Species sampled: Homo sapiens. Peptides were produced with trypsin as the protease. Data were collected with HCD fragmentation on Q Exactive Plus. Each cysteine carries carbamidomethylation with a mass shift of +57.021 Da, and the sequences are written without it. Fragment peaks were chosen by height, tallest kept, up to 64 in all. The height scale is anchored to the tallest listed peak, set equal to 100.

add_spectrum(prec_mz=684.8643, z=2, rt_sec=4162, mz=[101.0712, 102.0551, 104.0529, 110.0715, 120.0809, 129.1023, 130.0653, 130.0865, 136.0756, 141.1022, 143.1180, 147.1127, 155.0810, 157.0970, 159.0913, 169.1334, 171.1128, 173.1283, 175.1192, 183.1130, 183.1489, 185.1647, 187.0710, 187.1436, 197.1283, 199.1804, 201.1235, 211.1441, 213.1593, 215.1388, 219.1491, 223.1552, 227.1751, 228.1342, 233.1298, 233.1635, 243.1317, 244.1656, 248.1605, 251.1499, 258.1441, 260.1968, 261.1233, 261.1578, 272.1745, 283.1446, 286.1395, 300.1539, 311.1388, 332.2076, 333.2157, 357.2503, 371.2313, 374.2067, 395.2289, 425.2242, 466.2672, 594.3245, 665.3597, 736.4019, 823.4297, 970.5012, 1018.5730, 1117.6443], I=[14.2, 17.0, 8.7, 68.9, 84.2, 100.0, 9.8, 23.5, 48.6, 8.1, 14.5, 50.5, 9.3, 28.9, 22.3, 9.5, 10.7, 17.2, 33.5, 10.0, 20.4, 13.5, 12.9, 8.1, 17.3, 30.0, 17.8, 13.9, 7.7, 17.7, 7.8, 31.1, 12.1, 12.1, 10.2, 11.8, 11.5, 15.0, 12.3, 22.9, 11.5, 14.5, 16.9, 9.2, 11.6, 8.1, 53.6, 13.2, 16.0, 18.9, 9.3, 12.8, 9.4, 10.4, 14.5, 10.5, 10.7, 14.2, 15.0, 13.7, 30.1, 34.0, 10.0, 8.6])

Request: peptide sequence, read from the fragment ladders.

In neutral form, the 2+ precursor at m/z 684.8643 has a mass of 1367.714 Da.

The y-ion series, read from the C-terminus, with a start of 19.018 (water plus a proton):
y1 147.1127: +128.0949 = K
y2 248.1605: +101.0478 = T
y3 395.2289: +147.0684 = F
y4 466.2672: +71.0383 = A
y 594.3245: +128.0573 = perhaps Q, or A + G (order unknown)
y 665.3597: +71.0352 = A
y 736.4019: +71.0422 = A
y 823.4297: +87.0278 = S
y 970.5012: +147.0715 = F
From the last y ion to the intact peptide (MH+): 398.22 = unidentified residues

Stepping through the b ions from the N-terminus, beginning from a proton (1.007):
b 157.0970: +156.0897 = perhaps R, or G + V (order unknown)
b 286.1395: +129.0425 = E

Given the precursor mass, the b ion at 286.1395 and the y ion at 970.5012 break bonds that are 113.09 apart: L/I

That gives [156.0897]ELFSAA[128.0573]AFTK; these steps do not settle the rest. Each L may be isoleucine.

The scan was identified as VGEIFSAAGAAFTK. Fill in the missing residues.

- VG: calculated 156.090, observed 156.0897
- GA: calculated 128.059, observed 128.0573
Whole peptide: calculated 1367.709 Da, measured 1367.714.

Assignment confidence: very strong
Ion assignments: {"immonium E": 102.0551, "immonium F": 120.0809, "a2": 129.1023, "y1-NH3": 130.0865, "y1": 147.1127, "b2": 157.0970, "y2": 248.1605, "a3": 258.1441, "b3": 286.1395, "int GEI": 300.1539, "y3": 395.2289, "y4": 466.2672, "y6": 594.3245, "y7": 665.3597, "y8": 736.4019, "y9": 823.4297, "y10": 970.5012}